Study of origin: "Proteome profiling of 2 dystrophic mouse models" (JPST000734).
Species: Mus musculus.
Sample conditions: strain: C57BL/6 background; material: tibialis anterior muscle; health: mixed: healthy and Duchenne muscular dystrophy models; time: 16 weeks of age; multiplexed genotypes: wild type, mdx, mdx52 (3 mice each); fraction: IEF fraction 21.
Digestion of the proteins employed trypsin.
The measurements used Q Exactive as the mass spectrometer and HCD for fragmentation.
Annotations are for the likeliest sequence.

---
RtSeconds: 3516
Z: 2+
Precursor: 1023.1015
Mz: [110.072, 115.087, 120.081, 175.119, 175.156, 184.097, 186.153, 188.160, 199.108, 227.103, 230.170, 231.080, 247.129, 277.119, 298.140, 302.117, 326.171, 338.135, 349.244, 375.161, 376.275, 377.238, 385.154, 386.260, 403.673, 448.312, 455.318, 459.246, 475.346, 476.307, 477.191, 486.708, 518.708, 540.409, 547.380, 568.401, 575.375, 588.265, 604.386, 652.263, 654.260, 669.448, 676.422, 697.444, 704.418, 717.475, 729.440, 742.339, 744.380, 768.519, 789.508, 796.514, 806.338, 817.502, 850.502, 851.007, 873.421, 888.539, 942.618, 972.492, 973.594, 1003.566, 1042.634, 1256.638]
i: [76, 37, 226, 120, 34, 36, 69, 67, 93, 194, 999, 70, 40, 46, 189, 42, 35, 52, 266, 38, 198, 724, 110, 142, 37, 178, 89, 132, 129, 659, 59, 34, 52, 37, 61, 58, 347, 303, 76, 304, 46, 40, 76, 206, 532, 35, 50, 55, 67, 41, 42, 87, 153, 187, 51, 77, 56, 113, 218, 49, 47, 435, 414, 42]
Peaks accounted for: 120.081 Imm-F, 230.170 cleaved tag, 326.171 internal PK[Succinyl], 349.244 a1, 376.275 y1, 377.238 b1, 448.312 a2, 475.346 y2, 476.307 b2, 547.380 a3, 575.375 b3, 604.386 y3, 676.422 a4, 704.418 b4, 717.475 y4, 789.508 a5, 817.502 b5, 888.539 b6, 1003.566 b7, 1042.634 y6
Call: [TMT6plex]-FVVELADPK[Succinyl]LEVK[TMT6plex] (confidence 0.90)
Modifications: a TMT 6/10/11-plex tag on the N-terminus, succinylation on K9 and a TMT 6/10/11-plex tag on K13; Molecular formula: C90[13C]8H159N17[15N]2O27; Theoretical neutral mass: 2044.1862 Da; Precursor mass error: +1.1 ppm; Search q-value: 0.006; Species: Mus musculus; Observed mass: 2044.188 Da